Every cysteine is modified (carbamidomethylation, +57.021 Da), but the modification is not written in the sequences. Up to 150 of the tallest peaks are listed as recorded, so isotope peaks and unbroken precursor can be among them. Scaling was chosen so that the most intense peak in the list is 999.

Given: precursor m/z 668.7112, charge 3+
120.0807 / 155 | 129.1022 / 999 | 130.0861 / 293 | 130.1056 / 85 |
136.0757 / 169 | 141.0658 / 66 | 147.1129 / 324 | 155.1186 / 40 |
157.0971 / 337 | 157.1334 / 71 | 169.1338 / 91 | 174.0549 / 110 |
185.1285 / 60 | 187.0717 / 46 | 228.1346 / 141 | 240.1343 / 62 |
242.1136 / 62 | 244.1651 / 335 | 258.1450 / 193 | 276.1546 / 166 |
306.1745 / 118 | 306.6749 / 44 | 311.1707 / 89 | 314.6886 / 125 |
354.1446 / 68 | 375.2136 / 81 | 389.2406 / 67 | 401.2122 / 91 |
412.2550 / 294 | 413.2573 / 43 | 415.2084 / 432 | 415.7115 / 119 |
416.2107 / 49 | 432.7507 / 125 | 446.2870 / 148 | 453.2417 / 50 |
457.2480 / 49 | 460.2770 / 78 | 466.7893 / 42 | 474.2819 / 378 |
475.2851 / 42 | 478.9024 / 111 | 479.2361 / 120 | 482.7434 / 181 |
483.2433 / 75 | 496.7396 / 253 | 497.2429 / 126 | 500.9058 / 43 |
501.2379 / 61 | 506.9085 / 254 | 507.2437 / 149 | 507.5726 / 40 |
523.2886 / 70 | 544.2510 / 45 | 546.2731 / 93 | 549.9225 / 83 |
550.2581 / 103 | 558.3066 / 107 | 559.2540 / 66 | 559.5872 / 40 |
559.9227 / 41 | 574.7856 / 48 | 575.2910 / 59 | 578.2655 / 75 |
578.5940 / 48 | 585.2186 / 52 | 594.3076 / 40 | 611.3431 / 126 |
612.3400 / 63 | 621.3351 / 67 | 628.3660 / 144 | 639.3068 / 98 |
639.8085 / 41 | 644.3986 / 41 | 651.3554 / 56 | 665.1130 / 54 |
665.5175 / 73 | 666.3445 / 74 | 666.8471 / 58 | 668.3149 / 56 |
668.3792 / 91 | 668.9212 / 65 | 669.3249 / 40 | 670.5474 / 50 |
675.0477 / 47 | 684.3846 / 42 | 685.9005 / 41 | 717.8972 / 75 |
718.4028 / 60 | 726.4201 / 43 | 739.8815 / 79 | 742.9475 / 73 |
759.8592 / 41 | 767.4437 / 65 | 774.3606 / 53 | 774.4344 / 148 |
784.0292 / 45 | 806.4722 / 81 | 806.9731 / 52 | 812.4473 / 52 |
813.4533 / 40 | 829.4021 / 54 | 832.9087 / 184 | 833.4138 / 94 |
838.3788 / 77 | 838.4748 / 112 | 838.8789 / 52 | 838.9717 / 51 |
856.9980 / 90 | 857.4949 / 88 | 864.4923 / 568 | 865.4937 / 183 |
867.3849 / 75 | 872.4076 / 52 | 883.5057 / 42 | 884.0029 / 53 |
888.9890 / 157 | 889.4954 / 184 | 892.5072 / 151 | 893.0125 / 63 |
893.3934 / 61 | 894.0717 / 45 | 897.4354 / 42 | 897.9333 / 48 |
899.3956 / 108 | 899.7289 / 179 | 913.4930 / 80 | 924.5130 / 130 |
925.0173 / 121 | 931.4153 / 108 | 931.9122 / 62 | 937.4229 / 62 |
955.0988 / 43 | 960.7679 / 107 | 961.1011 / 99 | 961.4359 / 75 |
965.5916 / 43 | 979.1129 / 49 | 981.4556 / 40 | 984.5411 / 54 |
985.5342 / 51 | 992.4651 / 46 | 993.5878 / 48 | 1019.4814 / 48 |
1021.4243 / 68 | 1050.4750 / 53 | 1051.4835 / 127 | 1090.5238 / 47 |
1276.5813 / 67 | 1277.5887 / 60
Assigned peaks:
- 147.1129: y1
- 244.1651: y2
- 412.2550: y4
- 767.4437: y7
- 864.4923: y8
- 432.7507: y8²⁺
- 611.3431: y11²⁺
- 717.8972: y13²⁺
- 774.4344: y14²⁺
- 838.4748: y15²⁺
- 888.9890: y16²⁺
- 924.5130: y17²⁺
- 157.0971: b1
- 228.1346: b2
- 457.2480: b4
- 726.4201: b6
- 993.5878: b9
- 130.0861: y1-NH3
- 523.2886: y5-NH3
- 651.3554: y6-NH3
- 685.9005: y13-CH4SO²⁺
- 806.4722: y15-CH4SO²⁺
- 856.9980: y16-CH4SO²⁺
- 892.5072: y17-CH4SO²⁺
- 311.1707: b3-H2O
- 129.1022: a1
- 965.5916: a9
- 621.3351: internal PVQQPA
- 130.1056: a1 13C
- 413.2573: y4 13C
- 718.4028: y13²⁺ 13C
- 806.9731: y15-CH4SO²⁺ 13C
- 838.9717: y15²⁺ 13C
- 857.4949: y16-CH4SO²⁺ 13C
- 865.4937: y8 13C
- 889.4954: y16²⁺ 13C
- 893.0125: y17-CH4SO²⁺ 13C
- 925.0173: y17²⁺ 13C
Possible peptides:
#1 (carb)-LATQLRGPLM(ox)PVQQPAPK (85%)
Elemental formula: C88H150N26O25S; Precursor mass error: +6.6 ppm; Bonds covered: 13 of 17; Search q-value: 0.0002; Protein match: 60S ribosomal protein L13 (LOC113497028, A0A7E5VV98); Protein positions: 144-161; Neutral mass: 2003.112 Da; Residues the ladder does not order: P8-L9, V12-Q14, P15-A16

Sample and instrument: Sample from Trichoplusia ni. Experimental condition: strain: High Five cells; material: purified recombinant human UBR4/KCMF1/CALM1 complex with copurified insect proteins; extract: HisTrap affinity and size-exclusion purification. The peptides come from proteins digested with trypsin. For these measurements the instrument was Orbitrap Exploris 480 and fragmentation was done by HCD.